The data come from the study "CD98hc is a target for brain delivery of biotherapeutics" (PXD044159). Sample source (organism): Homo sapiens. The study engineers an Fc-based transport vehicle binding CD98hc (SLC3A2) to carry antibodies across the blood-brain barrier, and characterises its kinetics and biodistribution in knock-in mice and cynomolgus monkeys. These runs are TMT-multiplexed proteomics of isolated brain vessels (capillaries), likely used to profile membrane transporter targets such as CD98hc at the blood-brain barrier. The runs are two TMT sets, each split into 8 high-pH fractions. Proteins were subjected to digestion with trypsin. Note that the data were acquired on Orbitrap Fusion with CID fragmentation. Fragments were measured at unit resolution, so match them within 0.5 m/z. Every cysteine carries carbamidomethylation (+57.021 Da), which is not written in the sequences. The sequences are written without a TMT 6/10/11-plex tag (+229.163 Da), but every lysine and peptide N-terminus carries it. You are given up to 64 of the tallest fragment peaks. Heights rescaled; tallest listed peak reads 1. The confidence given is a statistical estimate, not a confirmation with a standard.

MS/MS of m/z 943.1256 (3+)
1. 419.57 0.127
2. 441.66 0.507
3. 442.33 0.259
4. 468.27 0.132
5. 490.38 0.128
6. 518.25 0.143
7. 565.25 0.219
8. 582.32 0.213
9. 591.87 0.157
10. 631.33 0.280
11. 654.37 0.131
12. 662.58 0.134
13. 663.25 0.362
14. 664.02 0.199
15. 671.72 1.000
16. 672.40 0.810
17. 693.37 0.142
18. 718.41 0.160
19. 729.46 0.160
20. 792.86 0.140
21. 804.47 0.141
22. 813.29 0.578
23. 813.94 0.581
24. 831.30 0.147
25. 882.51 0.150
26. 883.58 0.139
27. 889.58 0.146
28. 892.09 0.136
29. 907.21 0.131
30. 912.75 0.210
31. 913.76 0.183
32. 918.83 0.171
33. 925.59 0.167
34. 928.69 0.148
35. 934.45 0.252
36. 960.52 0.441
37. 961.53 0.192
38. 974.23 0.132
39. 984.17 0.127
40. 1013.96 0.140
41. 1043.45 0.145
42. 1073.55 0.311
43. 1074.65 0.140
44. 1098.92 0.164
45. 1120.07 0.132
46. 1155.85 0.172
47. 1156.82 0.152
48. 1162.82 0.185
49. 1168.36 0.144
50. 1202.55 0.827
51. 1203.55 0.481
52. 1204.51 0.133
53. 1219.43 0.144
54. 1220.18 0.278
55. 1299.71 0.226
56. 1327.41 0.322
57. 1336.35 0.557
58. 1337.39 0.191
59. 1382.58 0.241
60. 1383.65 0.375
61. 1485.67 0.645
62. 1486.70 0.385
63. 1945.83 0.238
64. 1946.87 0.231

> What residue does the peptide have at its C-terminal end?
Arginine (R).

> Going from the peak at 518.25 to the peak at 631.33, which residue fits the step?
The interval measures 113.08 and matches leucine or isoleucine (L/I), residue mass 113.08.

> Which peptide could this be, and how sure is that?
{"CGALSLELEPADCGQDTAGAPPGRR": "high"}

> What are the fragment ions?
441.66 = y(9)^2+ | 468.27 = y(4)-NH3 | 518.25 = b(3) | 565.25 = y(5)-NH3 | 582.32 = y(5) | 591.87 = y(12)^2+ | 631.33 = b(4) | 671.72 = y(13)^2+ | 693.37 = y(7)-NH3 | 718.41 = b(5) | 729.46 = y(14)^2+ | 804.47 = y(16)-H2O^2+ | 813.29 = y(16)^2+ | 831.30 = b(6) | 882.51 = y(9) | 925.59 = y(18)-H2O^2+ | 934.45 = y(18)^2+ | 960.52 = b(7) | 961.53 = b(7) isotope | 1073.55 = b(8) | 1074.65 = b(8) isotope | 1098.92 = y(21)^2+ | 1155.85 = y(22)^2+ | 1202.55 = b(9) | 1203.55 = b(9) isotope | 1219.43 = y(24)^2+ | 1299.71 = b(10) | 1327.41 = b(24)^2+ | 1485.67 = b(12) | 1486.70 = b(12) isotope | 1945.83 = b(16) | 1946.87 = b(16) isotope

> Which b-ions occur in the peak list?
b3, b4, b5, b6, b7, b8, b9, b10, b12, b16 and b24.

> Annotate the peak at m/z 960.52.
That's b(7) at m/z 960.52, in other words the first 7 residues (CGALSLE), charge 1+.

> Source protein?
Heat shock 70 kDa protein 12B (HSPA12B, Q96MM6), residues 627 to 651.

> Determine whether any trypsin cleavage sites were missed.
The count is 1, after R24.